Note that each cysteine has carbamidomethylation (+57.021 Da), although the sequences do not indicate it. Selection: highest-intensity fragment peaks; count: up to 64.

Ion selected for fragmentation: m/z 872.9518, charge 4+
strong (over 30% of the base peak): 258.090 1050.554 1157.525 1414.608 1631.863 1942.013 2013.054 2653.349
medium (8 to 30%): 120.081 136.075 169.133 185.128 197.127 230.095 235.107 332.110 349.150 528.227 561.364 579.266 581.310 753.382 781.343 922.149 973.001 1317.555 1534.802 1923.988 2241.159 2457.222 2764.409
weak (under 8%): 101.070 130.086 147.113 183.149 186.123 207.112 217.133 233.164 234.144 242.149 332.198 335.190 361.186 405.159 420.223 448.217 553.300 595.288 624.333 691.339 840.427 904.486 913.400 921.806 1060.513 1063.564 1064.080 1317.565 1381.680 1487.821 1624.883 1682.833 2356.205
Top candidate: YANVFLQPVTDDIAPGYHSIVQRPMDLSTIK 99%
Mods: none; Monoisotopic mass: 3487.7810 Da; Mass error: -0.8 ppm; Intensity explained: 47%; Cleavages seen: 16 of 30; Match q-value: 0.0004; Neutral mass: 3487.778 Da; Order taken from the database: Y1-A2, L6-Q7, P8-V9, P15-Y17, S19-R23, P24-D26, L27-I30
Fragment ions: Q immonium 101.070, F immonium 120.081, y1-NH3 130.086, Y immonium 136.075, y1 147.113, internal-PV-CO 169.133, internal-PV 197.127, a2 207.112, b2 235.107, internal-LQ 242.149, internal-TDD 332.110, b3 349.150, internal-NVF 361.186, a4 420.223, b4 448.217, internal-PVTDD 528.227, y5 561.364, b5 595.288, b6-NH3 691.339, y8 904.486, y19^2 1063.564, y13 1487.821, y14 1624.883, y17-H2O 1923.988, y17 1942.013, y18 2013.054, y20 2241.159, y21 2356.205, y22 2457.222, y24 2653.349, y25-NH3 2764.409
Probably co-isolated: LAFPCPFCEAAFTSK/2 at m/z 873.40, with b2 185.128, y2 234.144, b3 332.198, y3 335.190, y5 553.300, y6 624.333, y10 1157.525, y11 1317.555, y12 1414.608

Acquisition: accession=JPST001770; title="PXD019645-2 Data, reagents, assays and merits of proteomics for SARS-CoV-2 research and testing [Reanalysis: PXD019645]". The sample was digested using trypsin. The peptides were measured on Orbitrap Fusion Lumos.